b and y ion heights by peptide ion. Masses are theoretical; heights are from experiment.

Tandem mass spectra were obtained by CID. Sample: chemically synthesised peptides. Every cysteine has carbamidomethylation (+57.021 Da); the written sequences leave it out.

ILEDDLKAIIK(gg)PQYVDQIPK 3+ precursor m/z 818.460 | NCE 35
[243.158,2] "y(4)^2+"
[244.166,6] "y(2)"
[356.218,7] "b(3)"
[357.250,3] "y(3)"
[471.245,3] "b(4)"
[485.308,9] "y(4)"
[506.290,2] "b(9)^2+"
[544.293,46] "y(9)^2+"
[562.832,2] "b(10)^2+"
[586.272,6] "b(5)"
[600.335,8] "y(5)"
[665.362,40] "y(10)^2+"
[683.901,17] "b(11)^2+"
[699.404,19] "y(6)"
[721.904,9] "y(11)^2+"
[732.427,6] "b(12)^2+"
[778.446,4] "y(12)^2+"
[796.456,10] "b(13)^2+"
[827.451,4] "b(7)"
[862.467,23] "y(7)"
[878.012,11] "y(14)^2+"
[898.488,13] "b(8)"
[927.522,4] "b(15)^2+"
[934.554,10] "y(15)^2+"
[985.036,7] "b(16)^2+"
[990.525,7] "y(8)"
[992.067,4] "y(16)^2+"
[1011.572,34] "b(9)"
[1049.065,3] "b(17)^2+"
[1049.581,22] "y(17)^2+"
[1087.578,100] "y(9)"
[1105.607,17] "b(18)^2+"
[1114.102,24] "y(18)^2+"
[1124.656,45] "b(10)"
[1154.133,2] "b(19)^2+"
[1170.644,8] "y(19)^2+"
[1329.716,6] "y(10)"
[1366.794,29] "b(11)"
[1442.800,1] "y(11)"

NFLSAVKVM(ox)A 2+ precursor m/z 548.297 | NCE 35
[237.090,4] "y(2)"
[262.119,40] "b(2)"
[317.683,1] "y(6)^2+"
[336.159,6] "y(3)"
[361.199,3] "y(7)^2+"
[375.203,70] "b(3)"
[417.741,20] "y(8)^2+"
[430.255,1] "b(8)^2+"
[462.235,25] "b(4)"
[464.254,28] "y(4)"
[491.276,9] "y(9)^2+"
[503.773,31] "b(9)^2+"
[533.272,18] "b(5)"
[563.322,34] "y(5)"
[632.340,18] "b(6)"
[634.359,34] "y(6)"
[721.391,100] "y(7)"
[760.435,4] "b(7)"
[834.475,75] "y(8)"
[859.504,11] "b(8)"
[981.544,3] "y(9)"

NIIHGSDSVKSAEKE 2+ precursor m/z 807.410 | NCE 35
[276.155,12] "y(2)"
[341.218,12] "b(3)"
[369.182,4] "b(7)^2+"
[395.719,6] "y(7)^2+"
[405.198,4] "y(3)"
[412.698,32] "b(8)^2+"
[476.235,8] "y(4)"
[478.277,28] "b(4)"
[496.748,4] "y(9)^2+"
[526.280,3] "b(10)^2+"
[535.299,7] "b(5)"
[563.267,44] "y(5)"
[568.775,3] "y(11)^2+"
[605.315,3] "b(12)^2+"
[622.331,7] "b(6)"
[637.305,90] "y(12)^2+"
[669.836,17] "b(13)^2+"
[691.362,18] "y(6)"
[693.847,92] "y(13)^2+"
[733.884,100] "b(14)^2+"
[737.358,40] "b(7)"
[750.389,11] "y(14)^2+"
[790.430,44] "y(7)"
[824.390,7] "b(8)"
[877.463,42] "y(8)"
[923.458,14] "b(9)"
[992.490,7] "y(9)"
[1051.553,29] "b(10)"
[1079.521,15] "y(10)"
[1136.543,90] "y(11)"
[1138.585,8] "b(11)"
[1209.622,11] "b(12)"
[1273.602,56] "y(12)"
[1338.665,18] "b(13)"
[1386.686,6] "y(13)"

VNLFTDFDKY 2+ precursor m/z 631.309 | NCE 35
[182.081,12] "y(1)"
[214.119,41] "b(2)"
[310.176,12] "y(2)"
[327.203,35] "b(3)"
[425.203,12] "y(3)"
[474.271,18] "b(4)"
[524.753,6] "y(8)^2+"
[540.772,35] "b(9)^2+"
[572.271,18] "y(4)"
[575.319,12] "b(5)"
[687.298,24] "y(5)"
[690.346,12] "b(6)"
[788.346,76] "y(6)"
[837.414,6] "b(7)"
[935.415,100] "y(7)"
[952.441,24] "b(8)"
[1048.499,53] "y(8)"
[1080.536,29] "b(9)"

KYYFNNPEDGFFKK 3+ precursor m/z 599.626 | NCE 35
[228.118,2] "b(3)^2+"
[275.208,3] "y(2)"
[285.176,9] "y(4)^2+"
[292.166,2] "b(2)"
[313.687,22] "y(5)^2+"
[358.674,3] "b(5)^2+"
[371.200,13] "y(6)^2+"
[415.695,5] "b(6)^2+"
[422.276,8] "y(3)"
[435.721,2] "y(7)^2+"
[455.229,3] "b(3)"
[464.222,9] "b(7)^2+"
[484.248,100] "y(8)^2+"
[528.743,12] "b(8)^2+"
[541.269,27] "y(9)^2+"
[569.345,34] "y(4)"
[586.256,9] "b(9)^2+"
[614.767,15] "b(10)^2+"
[626.366,30] "y(5)"
[671.825,2] "y(11)^2+"
[688.301,9] "b(11)^2+"
[716.340,28] "b(5)"
[741.393,70] "y(6)"
[753.357,2] "y(12)^2+"
[761.836,3] "b(12)^2+"
[825.883,6] "b(13)^2+"
[830.383,77] "b(6)"
[834.888,12] "y(13)^2+"
[870.436,23] "y(7)"
[927.436,1] "b(7)"
[967.488,29] "y(8)"
[1056.479,3] "b(8)"
[1081.531,2] "y(9)"
[1171.505,5] "b(9)"
[1375.595,1] "b(11)"
[1522.664,2] "b(12)"

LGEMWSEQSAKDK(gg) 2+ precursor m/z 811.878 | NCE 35
[261.156,15] "y(1)"
[300.155,9] "b(3)"
[376.183,29] "y(2)"
[431.196,11] "b(4)"
[503.744,2] "y(8)^2+"
[504.278,39] "y(3)"
[575.315,28] "y(4)"
[596.783,7] "y(9)^2+"
[617.275,21] "b(5)"
[662.347,69] "y(5)"
[681.803,2] "b(12)^2+"
[704.307,8] "b(6)"
[726.825,9] "y(11)^2+"
[755.336,59] "y(12)^2+"
[790.405,25] "y(6)"
[833.350,9] "b(7)"
[919.448,27] "y(7)"
[961.408,14] "b(8)"
[1006.480,100] "y(8)"
[1048.440,12] "b(9)"
[1119.478,14] "b(10)"
[1192.559,46] "y(9)"
[1247.573,24] "b(11)"
[1323.600,7] "y(10)"
[1362.599,27] "b(12)"

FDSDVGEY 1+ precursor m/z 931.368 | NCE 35
[350.135,2] "b(3)"
[465.162,6] "b(4)"
[467.214,5] "y(4)"
[564.230,37] "b(5)"
[582.241,2] "y(5)"
[621.251,9] "b(6)"
[669.273,5] "y(6)"
[750.294,100] "b(7)"

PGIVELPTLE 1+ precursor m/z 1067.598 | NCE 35
[367.234,14] "b(4)"
[459.245,19] "y(4)"
[496.277,23] "b(5)"
[572.329,15] "y(5)"
[609.361,100] "b(6)"
[701.372,1] "y(6)"
[706.413,6] "b(7)"
[800.440,2] "y(7)"
[807.461,14] "b(8)"
[920.545,58] "b(9)"

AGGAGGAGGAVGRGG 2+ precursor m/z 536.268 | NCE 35
[186.087,5] "b(3)"
[257.124,10] "b(4)"
[289.162,6] "y(3)"
[314.146,10] "b(5)"
[346.183,65] "y(4)"
[371.167,10] "b(6)"
[408.210,4] "y(11)^2+"
[442.204,27] "b(7)"
[443.728,12] "y(12)^2+"
[445.252,32] "y(5)"
[470.241,54] "b(13)^2+"
[472.239,23] "y(13)^2+"
[499.226,23] "b(8)"
[500.750,15] "y(14)^2+"
[516.289,17] "y(6)"
[556.247,4] "b(9)"
[573.310,27] "y(7)"
[627.284,12] "b(10)"
[630.332,100] "y(8)"
[701.369,23] "y(9)"
[726.353,38] "b(11)"
[758.390,31] "y(10)"
[783.374,5] "b(12)"
[815.412,56] "y(11)"
[886.449,2] "y(12)"

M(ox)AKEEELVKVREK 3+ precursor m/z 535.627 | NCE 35
[238.612,8] "b(4)^2+"
[266.166,8] "y(4)^2+"
[330.214,23] "y(5)^2+"
[379.748,31] "y(6)^2+"
[424.197,23] "b(7)^2+"
[432.257,23] "y(3)"
[436.290,100] "y(7)^2+"
[473.731,15] "b(8)^2+"
[476.217,15] "b(4)"
[500.811,100] "y(8)^2+"
[531.325,23] "y(4)"
[565.332,31] "y(9)^2+"
[587.313,15] "b(10)^2+"
[605.260,23] "b(5)"
[629.854,69] "y(10)^2+"
[659.420,100] "y(5)"
[665.363,23] "b(11)^2+"
[693.901,46] "y(11)^2+"
[729.420,62] "y(12)^2+"
[734.303,77] "b(6)"
[758.488,38] "y(6)"
[847.387,46] "b(7)"
[946.455,31] "b(8)"

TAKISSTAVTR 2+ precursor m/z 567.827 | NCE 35
[276.167,3] "y(2)"
[301.187,9] "b(3)"
[375.235,2] "y(3)"
[414.271,39] "b(4)"
[446.272,5] "y(4)"
[481.785,78] "y(9)^2+"
[501.303,18] "b(5)"
[517.304,2] "y(10)^2+"
[547.320,7] "y(5)"
[588.335,3] "b(6)"
[634.352,14] "y(6)"
[721.384,100] "y(7)"
[760.420,2] "b(8)"
[834.468,71] "y(8)"
[859.488,3] "b(9)"
[960.536,2] "b(10)"
[962.563,4] "y(9)"

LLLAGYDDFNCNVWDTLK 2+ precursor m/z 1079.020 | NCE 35
[340.259,5] "b(3)"
[361.245,7] "y(3)"
[411.297,4] "b(4)"
[468.318,3] "b(5)"
[476.271,18] "y(4)"
[631.381,11] "b(6)"
[648.806,2] "y(10)^2+"
[662.351,70] "y(5)"
[706.319,1] "y(11)^2+"
[746.408,16] "b(7)"
[761.419,11] "y(6)"
[763.833,5] "y(12)^2+"
[845.364,9] "y(13)^2+"
[861.435,14] "b(8)"
[873.875,12] "y(14)^2+"
[875.462,25] "y(7)"
[909.394,60] "y(15)^2+"
[965.936,100] "y(16)^2+"
[1008.504,12] "b(9)"
[1022.478,8] "y(17)^2+"
[1035.493,31] "y(8)"
[1122.547,12] "b(10)"
[1149.536,47] "y(9)"
[1282.577,9] "b(11)"
[1296.604,29] "y(10)"
[1396.620,6] "b(12)"
[1411.631,32] "y(11)"
[1495.689,39] "b(13)"
[1526.658,57] "y(12)"
[1681.768,12] "b(14)"
[1689.721,16] "y(13)"
[1746.743,42] "y(14)"
[1796.795,9] "b(15)"
[1817.780,10] "y(15)"
[1897.843,3] "b(16)"
[1930.864,1] "y(16)"

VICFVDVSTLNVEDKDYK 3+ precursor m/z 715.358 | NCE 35
[213.160,2] "b(2)"
[310.176,3] "y(2)"
[373.190,4] "b(3)"
[553.298,2] "y(4)"
[656.325,2] "y(11)^2+"
[705.859,5] "y(12)^2+"
[763.373,5] "y(13)^2+"
[812.907,8] "y(14)^2+"
[886.441,24] "y(15)^2+"
[917.948,2] "b(16)^2+"
[966.456,100] "y(16)^2+"
[1022.998,3] "y(17)^2+"

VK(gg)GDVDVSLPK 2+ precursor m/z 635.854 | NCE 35
[244.166,17] "y(2)"
[272.179,2] "y(5)^2+"
[342.214,11] "b(2)"
[357.250,2] "y(3)"
[399.235,2] "b(3)"
[444.282,8] "y(4)"
[514.262,5] "b(4)"
[543.350,17] "y(5)"
[586.320,35] "y(10)^2+"
[613.330,5] "b(5)"
[658.377,7] "y(6)"
[728.357,11] "b(6)"
[757.445,8] "y(7)"
[827.426,6] "b(7)"
[872.472,6] "y(8)"
[914.458,3] "b(8)"
[929.494,100] "y(9)"
[1027.542,24] "b(9)"